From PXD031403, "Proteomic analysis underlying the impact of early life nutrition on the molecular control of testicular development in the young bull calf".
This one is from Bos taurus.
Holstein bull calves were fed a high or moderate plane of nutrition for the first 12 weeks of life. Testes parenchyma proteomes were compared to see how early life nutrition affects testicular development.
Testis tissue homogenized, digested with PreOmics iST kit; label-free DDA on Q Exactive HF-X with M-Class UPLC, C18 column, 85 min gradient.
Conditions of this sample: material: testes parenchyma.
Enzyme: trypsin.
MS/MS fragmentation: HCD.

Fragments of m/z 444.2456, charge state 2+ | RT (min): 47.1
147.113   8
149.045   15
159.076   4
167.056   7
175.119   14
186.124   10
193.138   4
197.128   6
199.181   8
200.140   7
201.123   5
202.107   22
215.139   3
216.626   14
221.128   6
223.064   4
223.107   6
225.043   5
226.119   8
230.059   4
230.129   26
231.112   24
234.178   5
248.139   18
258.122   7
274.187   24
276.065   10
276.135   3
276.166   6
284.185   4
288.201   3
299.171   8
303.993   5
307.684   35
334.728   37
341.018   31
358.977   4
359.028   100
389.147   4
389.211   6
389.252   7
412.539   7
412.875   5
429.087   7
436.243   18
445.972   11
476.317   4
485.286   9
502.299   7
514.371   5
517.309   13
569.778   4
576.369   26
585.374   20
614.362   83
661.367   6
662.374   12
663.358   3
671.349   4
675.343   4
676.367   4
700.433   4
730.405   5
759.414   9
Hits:
- QPVSDTLK - fairly high
Modified residues: none | Calculated mass: 886.4760 Da | Error: +0.7 ppm | Matched intensity: 8% | Bonds covered: 3 of 7 | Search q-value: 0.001 | Taxon: Bos taurus
Fragment matches: {"230.129": "y4-NH3²⁺", "662.374": "y6", "759.414": "y7", "226.119": "b2", "147.113": "y1"}